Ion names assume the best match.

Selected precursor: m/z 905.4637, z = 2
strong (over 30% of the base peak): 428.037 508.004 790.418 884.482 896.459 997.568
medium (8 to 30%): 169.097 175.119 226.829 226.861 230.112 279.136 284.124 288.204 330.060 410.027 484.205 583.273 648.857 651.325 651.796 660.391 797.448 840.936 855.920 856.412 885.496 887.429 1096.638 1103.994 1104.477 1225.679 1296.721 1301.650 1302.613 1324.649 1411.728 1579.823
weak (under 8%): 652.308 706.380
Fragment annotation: 175.119 y1 | 288.204 y2 | 660.391 y5 | 797.448 y6 | 884.482 y7 | 997.568 y8 | 1096.638 y9 | 1225.679 y10 | 1296.721 y11 | 648.857 y11^2 | 1411.728 y12 | 706.380 y12^2 | 1579.823 y14 | 790.418 y14^2 | 840.936 y15^2 | 896.459 precursor-H2O^2 | 169.097 int. PA | 284.124 int. PAD | 484.205 int. PADAE | 583.273 int. PADAEV
Suggested sequence: ETPADAEVISHQLMLR
Confidence: near certain, 99%
Calculated mass: 1808.9091 Da | Precursor error: +2.1 ppm | Share of listed intensity explained: 54% | Backbone bonds with an ion: 12 of 15 | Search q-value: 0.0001 | Neutral mass: 1808.913 Da

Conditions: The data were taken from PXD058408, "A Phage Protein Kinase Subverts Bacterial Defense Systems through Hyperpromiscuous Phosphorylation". Sample from Escherichia coli. Sample details: material: cells. Digestion enzyme: trypsin. The spectra were recorded with HCD fragmentation.